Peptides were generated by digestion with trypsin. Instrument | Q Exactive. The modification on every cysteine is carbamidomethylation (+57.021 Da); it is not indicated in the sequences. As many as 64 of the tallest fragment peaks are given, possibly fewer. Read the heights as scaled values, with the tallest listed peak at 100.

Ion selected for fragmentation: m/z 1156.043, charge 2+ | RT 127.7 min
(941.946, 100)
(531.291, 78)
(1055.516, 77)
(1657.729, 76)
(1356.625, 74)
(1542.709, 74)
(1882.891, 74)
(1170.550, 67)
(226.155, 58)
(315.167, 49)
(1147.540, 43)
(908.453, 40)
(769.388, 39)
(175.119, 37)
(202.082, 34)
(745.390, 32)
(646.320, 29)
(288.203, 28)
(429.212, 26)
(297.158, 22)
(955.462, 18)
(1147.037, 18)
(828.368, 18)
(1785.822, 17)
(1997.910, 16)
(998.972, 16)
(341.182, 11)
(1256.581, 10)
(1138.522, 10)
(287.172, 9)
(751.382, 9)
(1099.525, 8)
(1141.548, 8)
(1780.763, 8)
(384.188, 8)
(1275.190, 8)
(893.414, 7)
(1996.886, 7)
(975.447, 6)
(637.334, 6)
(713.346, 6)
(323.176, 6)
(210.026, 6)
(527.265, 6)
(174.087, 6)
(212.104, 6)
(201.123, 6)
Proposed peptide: NSLNPKDWWDFYVDNEIR (0.99)
Mods: none | Molecular formula: C106H147N27O32 | Intensity explained: 94% | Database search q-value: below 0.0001 | Order not shown by the fragments: N1-S2, N15-E16
Assignments:
(941.946, 100) "y14++"
(531.291, 78) "y4"
(1055.516, 77) "y8"
(1657.729, 76) "y12"
(1356.625, 74) "y10"
(1542.709, 74) "y11"
(1882.891, 74) "y14"
(1170.550, 67) "y9"
(226.155, 58) "internal PK"
(315.167, 49) "b3"
(1147.540, 43) "p-NH3++"
(908.453, 40) "y7"
(769.388, 39) "b7"
(175.119, 37) "y1"
(202.082, 34) "b2"
(745.390, 32) "y6"
(646.320, 29) "y5"
(288.203, 28) "y2"
(429.212, 26) "b4"
(297.158, 22) "b3-H2O"
(955.462, 18) "b8"
(1147.037, 18) "p-H2O++"
(828.368, 18) "internal PKDWWD"
(1785.822, 17) "y13"
(1997.910, 16) "unassigned"
(998.972, 16) "y15++"
(341.182, 11) "internal PKD"
(1256.581, 10) "b10"
(1138.522, 10) "unassigned"
(287.172, 9) "a3"
(751.382, 9) "b7-H2O"
(1099.525, 8) "unassigned"
(1141.548, 8) "b9"
(1780.763, 8) "unassigned"
(384.188, 8) "unassigned"
(1275.190, 8) "unassigned"
(893.414, 7) "y13++"
(1996.886, 7) "y15"
(975.447, 6) "unassigned"
(637.334, 6) "b6-NH3"
(713.346, 6) "internal PKDWW"
(323.176, 6) "unassigned"
(210.026, 6) "unassigned"
(527.265, 6) "internal PKDW"
(174.087, 6) "a2"
(212.104, 6) "internal NP"
(201.123, 6) "internal SL"